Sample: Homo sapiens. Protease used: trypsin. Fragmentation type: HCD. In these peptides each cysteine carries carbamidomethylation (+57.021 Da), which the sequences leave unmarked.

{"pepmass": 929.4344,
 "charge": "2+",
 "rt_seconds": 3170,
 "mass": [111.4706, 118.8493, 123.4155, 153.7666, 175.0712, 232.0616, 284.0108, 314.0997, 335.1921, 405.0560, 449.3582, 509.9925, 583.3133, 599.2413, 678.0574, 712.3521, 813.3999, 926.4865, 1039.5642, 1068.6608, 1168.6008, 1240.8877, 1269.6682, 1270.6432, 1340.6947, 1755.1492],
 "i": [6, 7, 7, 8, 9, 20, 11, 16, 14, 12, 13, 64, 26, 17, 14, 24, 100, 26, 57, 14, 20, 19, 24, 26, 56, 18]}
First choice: N[Deamidated]SEGEATELITETFTSK
P(correct): 99%
Could also be: none close
PTMs: deamidation on N1 | Formula: C78H124N18O34 | Calculated mass: 1856.8527 Da | Precursor error: +0.8 ppm | Intensity explained: 59% | Bond coverage: 9 of 16 | Source protein: General transcription and DNA repair factor IIH helicase/translocase subunit XPB (ERCC3, P19447) | Position in protein: 201-217 | Organism: Homo sapiens | Order not fixed by the main ion series: N1-E5, T13-F14, T15-K17
Assignments: 335.1921 y3 +TSK, 583.3133 y5 +TF, 712.3521 y6 +E, 813.3999 y7 +T, 926.4865 y8 +I, 1039.5642 y9 +L, 1168.6008 y10 +E, 1269.6682 y11 +T, 1340.6947 y12 +A, 314.0997 b3-H2O, 175.0712 a2